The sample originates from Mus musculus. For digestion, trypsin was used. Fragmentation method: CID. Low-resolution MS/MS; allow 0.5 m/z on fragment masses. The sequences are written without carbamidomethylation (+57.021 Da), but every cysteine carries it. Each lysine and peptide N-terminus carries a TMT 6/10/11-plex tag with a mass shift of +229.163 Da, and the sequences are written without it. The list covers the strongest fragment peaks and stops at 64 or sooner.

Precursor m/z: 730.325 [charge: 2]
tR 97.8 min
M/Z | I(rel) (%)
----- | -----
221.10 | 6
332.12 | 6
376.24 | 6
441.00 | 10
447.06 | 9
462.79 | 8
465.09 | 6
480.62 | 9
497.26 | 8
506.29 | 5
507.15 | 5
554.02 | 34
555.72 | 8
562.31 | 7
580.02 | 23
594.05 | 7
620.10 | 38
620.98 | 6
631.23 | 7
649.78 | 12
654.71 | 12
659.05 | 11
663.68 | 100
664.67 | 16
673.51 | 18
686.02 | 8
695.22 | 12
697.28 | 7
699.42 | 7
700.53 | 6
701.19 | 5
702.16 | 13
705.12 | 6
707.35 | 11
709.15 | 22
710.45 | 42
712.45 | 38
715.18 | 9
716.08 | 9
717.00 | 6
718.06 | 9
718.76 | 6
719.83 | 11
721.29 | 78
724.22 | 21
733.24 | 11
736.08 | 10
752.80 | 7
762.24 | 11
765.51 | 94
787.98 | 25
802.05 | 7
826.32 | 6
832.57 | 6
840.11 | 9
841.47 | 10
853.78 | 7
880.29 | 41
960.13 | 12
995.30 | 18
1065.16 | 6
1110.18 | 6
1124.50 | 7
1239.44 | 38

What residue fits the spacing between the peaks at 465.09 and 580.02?
The gap comes to 114.93. The residue that fits is aspartate (D), residue mass 115.03.

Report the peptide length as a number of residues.
Peptide length = 10 residues.

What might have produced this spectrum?
FDQLFDDESD (high)

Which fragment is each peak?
{"721.29": "parent-H2O^2", "880.29": "b5", "1239.44": "b8", "620.10": "b3", "580.02": "y5", "709.15": "y6-H2O", "995.30": "b6", "733.24": "b4", "447.06": "y4-H2O", "715.18": "b4-H2O", "840.11": "y7", "465.09": "y4", "620.98": "b3 iso1", "1065.16": "y9-H2O", "221.10": "y2"}

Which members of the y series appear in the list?
y2, y4, y5 and y7.